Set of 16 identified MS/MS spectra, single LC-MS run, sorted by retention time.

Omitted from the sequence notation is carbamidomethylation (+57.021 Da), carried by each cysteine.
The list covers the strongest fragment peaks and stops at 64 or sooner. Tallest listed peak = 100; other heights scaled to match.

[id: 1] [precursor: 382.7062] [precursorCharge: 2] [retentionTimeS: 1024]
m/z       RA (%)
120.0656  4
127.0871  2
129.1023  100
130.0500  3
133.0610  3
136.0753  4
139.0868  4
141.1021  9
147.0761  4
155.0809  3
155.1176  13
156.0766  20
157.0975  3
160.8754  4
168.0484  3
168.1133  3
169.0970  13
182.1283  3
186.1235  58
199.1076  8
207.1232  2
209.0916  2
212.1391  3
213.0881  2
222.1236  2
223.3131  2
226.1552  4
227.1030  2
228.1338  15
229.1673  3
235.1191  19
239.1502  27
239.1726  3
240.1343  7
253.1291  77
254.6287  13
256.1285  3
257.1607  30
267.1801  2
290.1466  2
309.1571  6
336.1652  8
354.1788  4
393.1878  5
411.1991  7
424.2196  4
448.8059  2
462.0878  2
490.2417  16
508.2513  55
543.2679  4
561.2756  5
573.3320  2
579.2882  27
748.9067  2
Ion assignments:
156.08: y1 +H
253.13: y2 +P
354.18: y3 +T
411.20: y4 +G
508.25: y5 +P
254.63: y5(2+)
579.29: y6 +A
290.15: y6(2+)
186.12: b2 +GK
257.16: b3 +A
235.12: y2-H2O
336.17: y3-H2O
393.19: y4-H2O
490.24: y5-H2O
561.28: y6-H2O
168.11: b2-H2O
169.10: b2-NH3
239.15: b3-H2O
240.13: b3-NH3
229.17: a3
127.09: int. PG-CO
155.08: int. PG
199.11: int. TP
256.13: int. PGT
Likeliest peptide: GKAPGTPH [99%]
PTMs: none | Error: +0.2 ppm | Bond coverage: 6 of 7 | Species: Homo sapiens | Peptide ends: one end was not made by the enzyme | Residues the ladder does not order: G1-K2

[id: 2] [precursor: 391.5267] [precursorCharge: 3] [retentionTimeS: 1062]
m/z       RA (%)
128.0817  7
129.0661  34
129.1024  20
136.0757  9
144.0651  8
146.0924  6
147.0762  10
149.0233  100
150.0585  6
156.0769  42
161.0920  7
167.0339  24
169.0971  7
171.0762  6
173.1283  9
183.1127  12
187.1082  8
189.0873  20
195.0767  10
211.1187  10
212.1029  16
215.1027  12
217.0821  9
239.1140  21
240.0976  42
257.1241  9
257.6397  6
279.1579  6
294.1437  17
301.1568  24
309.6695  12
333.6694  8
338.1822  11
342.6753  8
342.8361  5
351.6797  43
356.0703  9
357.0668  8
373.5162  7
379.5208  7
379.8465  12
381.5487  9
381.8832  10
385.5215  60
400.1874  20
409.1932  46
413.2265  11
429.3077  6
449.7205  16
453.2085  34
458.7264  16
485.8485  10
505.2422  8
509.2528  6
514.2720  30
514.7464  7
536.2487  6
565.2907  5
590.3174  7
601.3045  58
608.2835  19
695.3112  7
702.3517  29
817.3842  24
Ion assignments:
156.08: y1 +H
129.07: y2(2+) +T
413.23: y3 +R
514.27: y4 +T
257.64: y4(2+)
601.30: y5 +S
301.16: y5(2+)
702.35: y6 +T
351.68: y6(2+)
817.38: y7 +D
409.19: y7(2+)
257.12: b2 +QQ
458.73: b8(2+)
509.25: b9(2+) +T
342.68: y6-H2O(2+)
400.19: y7-H2O(2+)
239.11: b2-H2O
240.10: b2-NH3
338.18: b3-H2O
453.21: b4-H2O
449.72: b8-H2O(2+)
385.52: prec-H2O(3+)
161.09: int. TS-CO
171.08: int. TS-H2O
187.11: int. VD-CO
189.09: int. TS
215.10: int. VD
217.08: int. DT
Likeliest peptide: QQVDTSTRTH [99%]
PTMs: none | Error: +0.1 ppm | Bond coverage: 8 of 9 | Species: Homo sapiens | Peptide ends: one end was not made by the enzyme | Residues the ladder does not order: none

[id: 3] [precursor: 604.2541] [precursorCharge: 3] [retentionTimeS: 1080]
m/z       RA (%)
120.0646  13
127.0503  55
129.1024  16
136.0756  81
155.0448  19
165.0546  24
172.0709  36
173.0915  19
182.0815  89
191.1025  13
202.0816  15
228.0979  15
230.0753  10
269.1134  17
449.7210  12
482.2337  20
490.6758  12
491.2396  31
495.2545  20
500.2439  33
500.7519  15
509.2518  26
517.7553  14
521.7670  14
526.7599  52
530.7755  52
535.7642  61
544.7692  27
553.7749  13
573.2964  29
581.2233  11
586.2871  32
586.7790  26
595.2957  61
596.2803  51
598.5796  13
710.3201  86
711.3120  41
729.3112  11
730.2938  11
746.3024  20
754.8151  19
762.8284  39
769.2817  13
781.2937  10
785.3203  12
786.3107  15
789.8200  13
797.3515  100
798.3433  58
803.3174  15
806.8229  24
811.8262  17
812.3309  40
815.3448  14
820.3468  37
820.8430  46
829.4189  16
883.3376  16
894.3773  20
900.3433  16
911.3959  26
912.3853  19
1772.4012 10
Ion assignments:
182.08: y1 +Y
269.11: y2 +S
482.23: y4 +RG
596.28: y5 +N
710.32: y6 +N
797.35: y7 +S
911.40: y8 +N
762.83: y13(2+)
820.35: y14(2+) +N[Deamidated]
172.07: b2 +GN
786.31: b7
900.34: b8 +N
815.34: b15(2+)
894.38: y8-NH3
811.83: y14-NH3(2+)
155.04: b2-NH3
769.28: b7-NH3
883.34: b8-NH3
806.82: b15-NH3(2+)
598.58: prec-NH3(3+)
202.08: int. NS
230.08: int. NN[Deamidated]
136.08: Y immonium
820.84: y14(2+) M+1
Likeliest peptide: GNN[Deamidated]NRDNNNSNNRGSY [95%]
PTMs: deamidation on N3 | Error: +1.7 ppm | Bond coverage: 10 of 15 | Species: Homo sapiens | Residues the ladder does not order: G1-N2, N4-N7, R13-G14

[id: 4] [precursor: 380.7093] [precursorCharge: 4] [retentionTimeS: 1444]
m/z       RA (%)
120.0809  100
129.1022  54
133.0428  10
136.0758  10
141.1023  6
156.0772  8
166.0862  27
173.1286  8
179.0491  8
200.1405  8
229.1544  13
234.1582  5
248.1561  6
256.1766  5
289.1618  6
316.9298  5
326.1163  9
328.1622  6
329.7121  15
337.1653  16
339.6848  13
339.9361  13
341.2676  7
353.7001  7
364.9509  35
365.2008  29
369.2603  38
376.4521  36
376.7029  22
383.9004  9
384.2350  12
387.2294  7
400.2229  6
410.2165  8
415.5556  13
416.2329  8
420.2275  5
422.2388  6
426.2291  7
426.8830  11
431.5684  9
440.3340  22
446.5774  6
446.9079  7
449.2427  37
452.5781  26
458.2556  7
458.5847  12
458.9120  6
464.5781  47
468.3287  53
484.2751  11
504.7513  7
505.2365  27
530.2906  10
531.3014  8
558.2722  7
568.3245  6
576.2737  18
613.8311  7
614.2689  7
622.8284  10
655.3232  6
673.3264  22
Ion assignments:
166.09: y1 +F
326.12: y2 +C
504.75: y8(2+)
426.88: y10(3+) +RN
464.58: y11(3+) +L
484.28: b8(2+)
248.16: b4-NH3(2+)
376.45: prec-NH3(4+)
384.24: int. LRN
120.08: F immonium
133.04: C(cam) immonium
376.70: prec-NH3(4+) M+1
Likeliest peptide: KLRNPSDRKVCF [95%]
PTMs: only the fixed ones | Error: -0.5 ppm | Bond coverage: 6 of 11 | Species: Homo sapiens | Residues the ladder does not order: R3-N4, P5-R8, K9-V10

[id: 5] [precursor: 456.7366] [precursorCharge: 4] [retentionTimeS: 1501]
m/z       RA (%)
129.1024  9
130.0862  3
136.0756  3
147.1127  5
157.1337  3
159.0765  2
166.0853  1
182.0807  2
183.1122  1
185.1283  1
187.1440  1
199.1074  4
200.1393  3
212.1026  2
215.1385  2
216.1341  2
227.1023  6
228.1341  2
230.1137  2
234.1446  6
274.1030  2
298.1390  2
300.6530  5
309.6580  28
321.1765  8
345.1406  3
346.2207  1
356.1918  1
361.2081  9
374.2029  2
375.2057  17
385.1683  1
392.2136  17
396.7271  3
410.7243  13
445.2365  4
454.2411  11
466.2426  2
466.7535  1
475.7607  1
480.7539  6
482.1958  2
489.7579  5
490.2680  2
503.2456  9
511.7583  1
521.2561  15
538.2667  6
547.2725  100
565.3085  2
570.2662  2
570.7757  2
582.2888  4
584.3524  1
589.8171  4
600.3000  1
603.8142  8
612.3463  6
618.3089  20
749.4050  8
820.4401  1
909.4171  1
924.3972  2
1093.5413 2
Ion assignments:
147.11: y1 +K
234.14: y2 +S
321.18: y3 +S
392.21: y4 +A
521.26: y5 +E
618.31: y6 +P
309.66: y6(2+)
538.27: y11(2+)
185.13: b2 +AL
612.35: b6
749.41: b7 +H
375.21: b7(2+)
820.44: b8 +A
410.72: b8(2+)
454.24: b9(2+) +S
489.76: b10(2+) +A
1093.54: b11 +D
547.27: b11(2+)
603.81: b12(2+) +L
129.10: y1-H2O
130.09: y1-NH3
216.13: y2-H2O
374.20: y4-H2O
503.25: y5-H2O
600.30: y6-H2O
300.65: y6-H2O(2+)
445.24: b9-H2O(2+)
480.75: b10-H2O(2+)
157.13: a2
584.35: a6
159.08: int. AS
199.11: int. PE-CO
212.10: int. ASA-H2O
227.10: int. PE
230.11: int. ASA
274.10: int. SAD
298.14: int. PEA
345.14: int. ASAD
385.17: int. PEAS
Likeliest peptide: ALERAAHASADLPEASSK [99%]
PTMs: none | Error: -0.0 ppm | Bond coverage: 13 of 17 | Species: Homo sapiens | Peptide ends: one end was not made by the enzyme | Residues the ladder does not order: A1-L2, E3-A6

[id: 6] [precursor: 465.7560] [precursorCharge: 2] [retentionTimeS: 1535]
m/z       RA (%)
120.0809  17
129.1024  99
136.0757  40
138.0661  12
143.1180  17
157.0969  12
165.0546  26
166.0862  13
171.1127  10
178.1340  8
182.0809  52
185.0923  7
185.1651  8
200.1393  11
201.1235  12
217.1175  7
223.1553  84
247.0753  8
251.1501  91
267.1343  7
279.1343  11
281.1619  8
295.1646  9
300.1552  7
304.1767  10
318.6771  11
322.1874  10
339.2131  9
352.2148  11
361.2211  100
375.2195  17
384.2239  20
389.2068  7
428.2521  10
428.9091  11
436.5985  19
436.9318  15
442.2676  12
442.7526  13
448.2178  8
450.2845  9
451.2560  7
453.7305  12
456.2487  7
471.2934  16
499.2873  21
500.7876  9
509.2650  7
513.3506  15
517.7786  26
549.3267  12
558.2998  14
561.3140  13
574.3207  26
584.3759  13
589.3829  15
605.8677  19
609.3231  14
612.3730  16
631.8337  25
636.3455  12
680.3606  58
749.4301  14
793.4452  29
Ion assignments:
182.08: y1 +Y
295.16: y2 +L
609.32: y5 +KEG
680.36: y6 +A
793.45: y7 +L
251.15: b2 +HL
322.19: b3 +A
450.28: b4 +K
636.35: b6 +EG
318.68: b6(2+)
749.43: b7 +L
375.22: b7(2+)
304.18: b3-H2O
561.31: b5-H2O
281.16: b5-H2O(2+)
223.16: a2
300.16: int. EGL
428.25: int. KEGL
442.27: int. LAKE
136.08: Y immonium
Likeliest peptide: HLAKEGLY [99%]
PTMs: none | Error: +0.4 ppm | Bond coverage: 6 of 7 | Species: Homo sapiens | Peptide ends: one end was not made by the enzyme | Residues the ladder does not order: E5-G6

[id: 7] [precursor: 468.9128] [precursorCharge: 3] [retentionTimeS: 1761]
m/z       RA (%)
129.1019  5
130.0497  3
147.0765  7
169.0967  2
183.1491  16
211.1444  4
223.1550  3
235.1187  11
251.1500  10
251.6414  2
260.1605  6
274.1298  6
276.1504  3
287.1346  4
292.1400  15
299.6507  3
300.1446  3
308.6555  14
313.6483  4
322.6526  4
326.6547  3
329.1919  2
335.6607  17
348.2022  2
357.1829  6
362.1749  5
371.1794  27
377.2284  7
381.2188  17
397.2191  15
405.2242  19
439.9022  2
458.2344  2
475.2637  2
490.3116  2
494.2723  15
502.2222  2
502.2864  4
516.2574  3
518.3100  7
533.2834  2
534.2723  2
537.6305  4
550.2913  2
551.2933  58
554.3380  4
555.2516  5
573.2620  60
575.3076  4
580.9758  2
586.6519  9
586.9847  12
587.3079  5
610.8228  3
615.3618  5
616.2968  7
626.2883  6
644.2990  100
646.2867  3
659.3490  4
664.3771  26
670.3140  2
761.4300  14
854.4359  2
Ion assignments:
147.08: y1 +Q
260.16: y2 +L
397.22: y3 +H
494.27: y4 +P
551.29: y5 +G
276.15: y5(2+)
664.38: y6 +I
761.43: y7 +P
381.22: y7(2+)
329.19: b3 +ATR
458.23: b4 +E
573.26: b5 +D
287.13: b5(2+)
644.30: b6 +A
322.65: b6(2+)
371.18: b7(2+) +P
854.44: b8 +I
130.05: y1-NH3
534.27: y5-NH3
555.25: b5-H2O
626.29: b6-H2O
313.65: b6-H2O(2+)
362.17: b7-H2O(2+)
169.10: int. AP
183.15: int. PI-CO
211.14: int. PI
223.16: int. HL-CO
235.12: int. PH
251.15: int. HL
292.14: int. GPH
348.20: int. PHL
405.22: int. IGPH
502.22: int. TRED
615.36: int. PIGPHL
Likeliest peptide: ATREDAPIGPHLQ [99%]
PTMs: none | Error: +0.6 ppm | Bond coverage: 10 of 12 | Species: Homo sapiens | Peptide ends: one end was not made by the enzyme | Residues the ladder does not order: A1-R3

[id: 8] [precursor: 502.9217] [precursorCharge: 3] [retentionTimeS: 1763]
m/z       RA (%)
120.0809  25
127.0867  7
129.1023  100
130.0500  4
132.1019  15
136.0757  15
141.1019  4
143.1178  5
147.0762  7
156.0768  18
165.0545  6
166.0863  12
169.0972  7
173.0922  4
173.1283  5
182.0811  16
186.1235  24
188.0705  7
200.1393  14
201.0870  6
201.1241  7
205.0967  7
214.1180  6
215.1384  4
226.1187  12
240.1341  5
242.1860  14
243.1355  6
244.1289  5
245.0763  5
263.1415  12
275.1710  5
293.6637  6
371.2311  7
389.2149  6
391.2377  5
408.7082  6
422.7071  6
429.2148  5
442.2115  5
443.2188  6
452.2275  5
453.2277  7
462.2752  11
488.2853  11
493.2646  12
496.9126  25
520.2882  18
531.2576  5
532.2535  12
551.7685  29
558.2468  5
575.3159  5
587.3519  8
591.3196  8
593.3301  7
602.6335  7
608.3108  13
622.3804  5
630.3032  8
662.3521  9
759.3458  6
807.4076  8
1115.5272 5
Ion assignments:
132.10: y1 +L
263.14: y2 +M
391.24: y3 +K
462.28: y4 +A
591.32: y5 +E
662.35: y6 +A
244.13: b2 +DK
293.66: b5(2+) +KVD
422.71: b7(2+) +EE
1115.53: b10 +AEA
226.12: b2-H2O
496.91: prec-NH3(3+)
Likeliest peptide: DKKVDEEAEAKML with an M+1 precursor [99%]
PTMs: none | Bond coverage: 8 of 12 | Species: Homo sapiens | Residues the ladder does not order: D1-K2, K3-D5

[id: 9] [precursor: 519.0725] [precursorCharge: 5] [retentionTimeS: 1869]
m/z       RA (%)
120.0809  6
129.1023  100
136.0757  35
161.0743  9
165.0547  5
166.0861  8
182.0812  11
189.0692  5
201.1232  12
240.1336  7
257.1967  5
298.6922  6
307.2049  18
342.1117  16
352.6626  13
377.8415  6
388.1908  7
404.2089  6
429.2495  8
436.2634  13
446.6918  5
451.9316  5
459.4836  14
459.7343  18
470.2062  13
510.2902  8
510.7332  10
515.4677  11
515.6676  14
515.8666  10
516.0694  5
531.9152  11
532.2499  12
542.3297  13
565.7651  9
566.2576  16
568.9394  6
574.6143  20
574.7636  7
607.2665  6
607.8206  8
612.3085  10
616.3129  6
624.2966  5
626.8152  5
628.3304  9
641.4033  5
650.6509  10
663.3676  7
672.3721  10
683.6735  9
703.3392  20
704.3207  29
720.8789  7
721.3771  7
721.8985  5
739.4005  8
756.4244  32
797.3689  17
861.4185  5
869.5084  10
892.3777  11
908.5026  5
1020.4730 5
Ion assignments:
182.08: y1 +Y
342.11: y2 +C
470.21: y3 +K
607.27: y4 +H
704.32: y5 +P
352.66: y5(2+)
892.38: y7 +GM
446.69: y7(2+)
1020.47: y8 +K
703.34: y12(2+)
797.37: y14(2+) +GM
531.92: y14(3+)
861.42: y15(2+) +K
574.61: y15(3+)
612.31: y16(3+) +I
650.65: y17(3+) +D
683.67: y18(3+) +V
257.20: b2 +KK
129.10: b2(2+)
429.25: b4 +GD
542.33: b5 +I
641.40: b6 +V
756.42: b7 +D
869.51: b8 +I
672.37: b13(2+)
721.90: b14(2+) +V
566.26: y9-NH3(2+)
739.40: b7-NH3
663.37: b13-H2O(2+)
515.47: prec-NH3(5+)
161.07: int. GM-CO
189.07: int. GM
201.12: int. TV
136.08: Y immonium
515.67: prec-NH3(5+) M+1
515.87: prec-NH3(5+) M+2
516.07: prec-NH3(5+) M+3
532.25: y14(3+) M+1
Likeliest peptide: KKGDIVDIKGMGTVQKGMPHKCY with an M+1 precursor [99%]
PTMs: only the fixed ones | Bond coverage: 17 of 22 | Species: Homo sapiens | Residues the ladder does not order: G3-D4, G10-M11, G12-T13, G17-M18

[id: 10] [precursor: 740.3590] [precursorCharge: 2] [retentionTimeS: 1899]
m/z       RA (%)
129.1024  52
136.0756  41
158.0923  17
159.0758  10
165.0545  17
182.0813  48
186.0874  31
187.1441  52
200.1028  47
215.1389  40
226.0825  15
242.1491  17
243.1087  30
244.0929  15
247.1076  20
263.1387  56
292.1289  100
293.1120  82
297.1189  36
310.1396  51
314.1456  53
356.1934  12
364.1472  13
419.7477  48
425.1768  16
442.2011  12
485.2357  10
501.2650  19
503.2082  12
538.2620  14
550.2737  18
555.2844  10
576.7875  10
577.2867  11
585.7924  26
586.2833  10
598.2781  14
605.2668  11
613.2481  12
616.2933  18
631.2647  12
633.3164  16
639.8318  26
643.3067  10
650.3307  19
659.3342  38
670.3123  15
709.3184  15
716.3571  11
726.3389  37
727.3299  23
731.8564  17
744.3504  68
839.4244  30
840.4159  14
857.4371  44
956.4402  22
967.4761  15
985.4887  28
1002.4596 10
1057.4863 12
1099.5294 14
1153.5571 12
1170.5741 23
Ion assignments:
182.08: y1 +Y
310.14: y2 +Q
215.14: b2 +IT
501.27: b5 +GTQ
616.29: b6 +D
744.35: b7 +Q
857.44: b8 +I
985.49: b9 +Q
1099.53: b10 +N
1170.57: b11 +A
292.13: y2-H2O
293.11: y2-NH3
364.15: y3-NH3
598.28: b6-H2O
726.34: b7-H2O
727.33: b7-NH3
839.42: b8-H2O
840.42: b8-NH3
967.48: b9-H2O
1153.56: b11-NH3
187.14: a2
716.36: a7
158.09: int. NA-CO
159.08: int. TG
186.09: int. NA
200.10: int. AQ
242.15: int. QI
243.11: int. QN
244.09: int. QD
314.15: int. QNA
356.19: int. IQN
442.20: int. QNAQ
485.24: int. QDQI
136.08: Y immonium
Likeliest peptide: ITGTQDQIQNAQY [99%]
PTMs: none | Error: +2.2 ppm | Bond coverage: 9 of 12 | Species: Homo sapiens | Peptide ends: one end was not made by the enzyme | Residues the ladder does not order: I1-T2, G3-Q5

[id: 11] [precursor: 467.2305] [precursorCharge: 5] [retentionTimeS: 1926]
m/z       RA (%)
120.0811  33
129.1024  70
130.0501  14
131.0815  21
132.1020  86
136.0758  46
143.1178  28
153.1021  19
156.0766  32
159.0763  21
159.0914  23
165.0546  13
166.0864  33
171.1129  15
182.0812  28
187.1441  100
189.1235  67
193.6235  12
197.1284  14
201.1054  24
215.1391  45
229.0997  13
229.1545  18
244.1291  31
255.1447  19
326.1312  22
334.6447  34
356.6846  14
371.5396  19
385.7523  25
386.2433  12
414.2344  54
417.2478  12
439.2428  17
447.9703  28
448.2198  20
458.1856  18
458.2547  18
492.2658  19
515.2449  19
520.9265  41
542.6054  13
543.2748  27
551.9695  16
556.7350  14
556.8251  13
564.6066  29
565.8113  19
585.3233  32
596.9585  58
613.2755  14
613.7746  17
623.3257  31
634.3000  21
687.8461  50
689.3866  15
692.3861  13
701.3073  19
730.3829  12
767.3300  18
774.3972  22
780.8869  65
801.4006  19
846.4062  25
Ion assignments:
565.81: y9(2+)
623.33: y10(2+) +D
687.85: y11(2+) +E
780.89: y12(2+) +W
520.93: y12(3+)
846.41: y13(2+) +M
564.61: y13(3+)
596.96: y14(3+) +P
244.13: b2 +KD
414.23: b4 +GI
543.27: b5 +E
159.09: W immonium
Likeliest peptide: KDGIEPMWEDEKNKRGGRW with an M+1 precursor [90%]
PTMs: none | Bond coverage: 8 of 18 | Species: Homo sapiens | Residues the ladder does not order: K1-D2, G3-I4, E11-W19

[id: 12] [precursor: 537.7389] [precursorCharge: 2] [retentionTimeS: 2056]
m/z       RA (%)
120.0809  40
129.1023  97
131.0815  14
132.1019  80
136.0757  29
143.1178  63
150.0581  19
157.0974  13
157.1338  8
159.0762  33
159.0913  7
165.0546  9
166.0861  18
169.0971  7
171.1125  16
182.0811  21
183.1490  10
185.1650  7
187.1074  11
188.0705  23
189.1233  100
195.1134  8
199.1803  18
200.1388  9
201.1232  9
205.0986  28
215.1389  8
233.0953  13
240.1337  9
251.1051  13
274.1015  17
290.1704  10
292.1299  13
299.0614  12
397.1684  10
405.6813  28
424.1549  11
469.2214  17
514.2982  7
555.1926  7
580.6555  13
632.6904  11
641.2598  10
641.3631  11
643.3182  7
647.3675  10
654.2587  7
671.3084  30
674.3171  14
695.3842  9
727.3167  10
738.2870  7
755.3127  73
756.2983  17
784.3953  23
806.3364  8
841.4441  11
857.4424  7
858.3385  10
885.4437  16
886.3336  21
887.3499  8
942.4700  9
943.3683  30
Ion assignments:
132.10: y1 +L
189.12: y2 +G
233.10: b2 +TM
469.22: b4 +VH
755.31: b7 +GDN
943.37: b9 +MG
171.11: y2-H2O
738.29: b7-NH3
205.10: a2
727.32: a7
424.15: int. HGDN
Likeliest peptide: TMVHGDNMGL [99%]
PTMs: none | Error: -0.1 ppm | Bond coverage: 5 of 9 | Species: Homo sapiens | Peptide ends: one end was not made by the enzyme | Residues the ladder does not order: T1-M2, V3-H4, G5-N7

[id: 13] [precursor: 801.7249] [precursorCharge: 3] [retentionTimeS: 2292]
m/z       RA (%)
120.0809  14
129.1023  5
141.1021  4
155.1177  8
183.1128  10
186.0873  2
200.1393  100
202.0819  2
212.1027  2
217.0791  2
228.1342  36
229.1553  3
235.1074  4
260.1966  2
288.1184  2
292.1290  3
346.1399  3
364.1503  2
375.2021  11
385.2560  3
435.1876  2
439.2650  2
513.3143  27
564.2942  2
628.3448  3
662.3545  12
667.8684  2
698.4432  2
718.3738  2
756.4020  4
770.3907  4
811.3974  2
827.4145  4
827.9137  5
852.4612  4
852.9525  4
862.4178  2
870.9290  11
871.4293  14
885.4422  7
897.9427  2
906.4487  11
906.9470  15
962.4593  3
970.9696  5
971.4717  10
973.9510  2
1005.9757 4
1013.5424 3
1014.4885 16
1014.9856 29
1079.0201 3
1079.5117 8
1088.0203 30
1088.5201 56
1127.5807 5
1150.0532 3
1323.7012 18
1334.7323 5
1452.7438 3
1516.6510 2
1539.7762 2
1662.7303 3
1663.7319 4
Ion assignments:
229.16: y2 +PL
385.26: y3 +R
513.31: y4 +Q
628.34: y5 +D
756.40: y6 +Q
885.44: y7 +E
1013.54: y8 +K
1127.58: y9 +N
564.29: y9(2+)
1323.70: y11 +PV
662.35: y11(2+)
1452.74: y12 +E
1539.78: y13 +S
770.39: y13(2+)
827.41: y14(2+) +N
870.93: y15(2+) +S
906.45: y16(2+) +A
970.97: y17(2+) +E
1014.49: y18(2+) +S
1088.02: y19(2+) +F
228.13: b2 +NI
375.20: b3 +F
862.42: y15-NH3(2+)
897.94: y16-NH3(2+)
962.46: y17-NH3(2+)
1005.98: y18-NH3(2+)
1079.02: y19-H2O(2+)
1079.51: y19-NH3(2+)
200.14: a2
202.08: int. SN
235.11: int. FS
288.12: int. SEA
346.14: int. FSE-H2O
364.15: int. FSE
435.19: int. FSEA
439.27: int. PVNK
120.08: F immonium
827.91: y14(2+) M+1
871.43: y15(2+) M+1
906.95: y16(2+) M+1
971.47: y17(2+) M+1
1014.99: y18(2+) M+1
1088.52: y19(2+) M+1
Likeliest peptide: NIFSEASNSEPVNKEQDQRPL with an M+1 precursor [99%]
PTMs: none | Bond coverage: 17 of 20 | Species: Homo sapiens | Residues the ladder does not order: N1-I2, P11-V12, P20-L21

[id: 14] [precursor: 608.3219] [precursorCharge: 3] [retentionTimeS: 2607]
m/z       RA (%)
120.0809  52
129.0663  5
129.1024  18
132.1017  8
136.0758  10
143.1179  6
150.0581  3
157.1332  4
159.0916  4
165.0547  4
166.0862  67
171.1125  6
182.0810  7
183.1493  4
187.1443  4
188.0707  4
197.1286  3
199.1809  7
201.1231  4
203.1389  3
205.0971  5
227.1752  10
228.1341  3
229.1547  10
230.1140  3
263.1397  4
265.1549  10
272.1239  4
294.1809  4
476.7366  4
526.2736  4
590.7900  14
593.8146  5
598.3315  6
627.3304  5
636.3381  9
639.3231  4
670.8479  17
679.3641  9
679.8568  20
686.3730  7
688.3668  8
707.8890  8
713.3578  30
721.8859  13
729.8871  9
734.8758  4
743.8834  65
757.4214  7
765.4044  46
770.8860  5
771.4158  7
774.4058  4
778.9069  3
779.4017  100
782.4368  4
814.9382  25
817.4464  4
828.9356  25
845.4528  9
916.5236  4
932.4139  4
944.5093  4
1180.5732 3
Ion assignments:
166.09: y1 +F
265.15: y2 +V
598.33: b5
713.36: b6 +D
636.34: b11(2+)
679.86: b12(2+) +S
743.88: b13(2+) +Q
779.40: b14(2+) +A
828.94: b15(2+) +V
845.45: y15-NH3(2+)
627.33: b11-H2O(2+)
670.85: b12-H2O(2+)
734.88: b13-H2O(2+)
770.89: b14-NH3(2+)
143.12: int. AV-CO
171.11: int. AV
120.08: F immonium
Likeliest peptide: DNRVIDLRTSTSQAVF with an M+1 precursor [90%]
PTMs: none | Bond coverage: 7 of 15 | Species: Homo sapiens | Residues the ladder does not order: D1-I5, L7-T11

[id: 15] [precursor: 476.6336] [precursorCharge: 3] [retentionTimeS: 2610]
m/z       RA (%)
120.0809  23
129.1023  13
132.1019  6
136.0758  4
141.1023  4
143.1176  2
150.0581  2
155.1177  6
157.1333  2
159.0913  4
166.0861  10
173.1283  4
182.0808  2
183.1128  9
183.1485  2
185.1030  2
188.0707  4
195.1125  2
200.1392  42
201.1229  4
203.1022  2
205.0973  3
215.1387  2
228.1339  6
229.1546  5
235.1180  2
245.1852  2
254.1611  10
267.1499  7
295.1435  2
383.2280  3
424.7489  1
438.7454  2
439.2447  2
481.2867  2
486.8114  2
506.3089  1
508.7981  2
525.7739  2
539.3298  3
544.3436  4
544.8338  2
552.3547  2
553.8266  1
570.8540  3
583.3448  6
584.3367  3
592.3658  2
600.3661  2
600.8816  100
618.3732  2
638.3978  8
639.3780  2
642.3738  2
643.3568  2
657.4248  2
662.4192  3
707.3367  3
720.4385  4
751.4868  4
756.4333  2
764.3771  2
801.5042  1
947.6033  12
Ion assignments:
132.10: y1 +L
229.15: y2 +P
383.23: y4 +PG
539.33: y5 +R
638.40: y6 +V
751.49: y7 +L
947.60: y9 +PV
552.35: y10(2+) +R
600.88: y11(2+) +P
657.42: y12(2+) +L
228.13: b2 +NL
481.29: b4 +PR
600.37: b11(2+)
592.37: y11-NH3(2+)
200.14: a2
254.16: int. PR
Likeliest peptide: NLPRPVLVRPGPL [99%]
PTMs: none | Error: +1.2 ppm | Bond coverage: 10 of 12 | Species: Homo sapiens | Peptide ends: one end was not made by the enzyme | Residues the ladder does not order: P5-V6, P10-G11

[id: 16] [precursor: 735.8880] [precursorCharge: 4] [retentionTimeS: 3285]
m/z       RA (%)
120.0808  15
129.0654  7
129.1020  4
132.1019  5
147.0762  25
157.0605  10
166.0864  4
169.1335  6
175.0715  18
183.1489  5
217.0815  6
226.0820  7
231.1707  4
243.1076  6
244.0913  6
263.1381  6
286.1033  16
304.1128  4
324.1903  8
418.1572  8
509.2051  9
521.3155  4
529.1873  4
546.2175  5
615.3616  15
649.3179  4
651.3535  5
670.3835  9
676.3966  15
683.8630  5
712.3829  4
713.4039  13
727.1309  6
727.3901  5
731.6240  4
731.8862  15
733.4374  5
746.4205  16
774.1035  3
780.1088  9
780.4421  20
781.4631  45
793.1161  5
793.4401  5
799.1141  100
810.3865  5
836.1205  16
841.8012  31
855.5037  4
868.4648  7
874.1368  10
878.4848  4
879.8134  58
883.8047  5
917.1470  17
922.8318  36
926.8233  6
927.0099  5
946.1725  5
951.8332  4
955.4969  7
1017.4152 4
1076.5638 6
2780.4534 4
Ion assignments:
166.09: y1 +F
263.14: y2 +P
615.36: y5 +PRV
676.40: y11(2+)
781.46: y13(2+) +PL
521.32: y13(3+)
927.01: y16(2+) +GSF
670.38: y17(3+) +R
713.40: y18(3+) +E
746.42: y19(3+) +V
780.11: y20(3+) +T
799.11: y21(3+) +G
841.80: y22(3+) +Q
879.81: y23(3+) +N
922.83: y24(3+) +E
951.83: y25(3+) +S
175.07: b2 +SS
304.11: b3 +E
418.16: b4 +N
546.22: b5 +Q
727.39: y6-NH3
157.06: b2-H2O
286.10: b3-H2O
529.19: b5-NH3
147.08: a2
731.62: prec-NH3(4+)
217.08: int. SE
226.08: int. EN-H2O
243.11: int. NQ
244.09: int. EN
120.08: F immonium
780.44: y20(3+) M+1
Likeliest peptide: SSENQGTVERGSFPLPQLRLEPRVPF [99%]
PTMs: none | Error: -0.8 ppm | Bond coverage: 15 of 25 | Species: Homo sapiens | Peptide ends: one end was not made by the enzyme | Residues the ladder does not order: G11-F13, P14-L15, P16-E21, P22-V24

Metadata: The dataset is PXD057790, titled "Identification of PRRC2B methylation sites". Species of origin: Homo sapiens. Anti-HA immunoprecipitation from HEK 293T cells; S-trap digestion with chymotrypsin, reduction and alkylation, Oasis HLB cleanup; nanoAcquity nanoLC on Q Exactive Plus, DDA Top10; Proteome Discoverer search for arginine methylation. Sample conditions: strain: HEK 293T; extract: chymotrypsin digest. Proteins were subjected to digestion with chymotrypsin. Fragment ions were generated by HCD.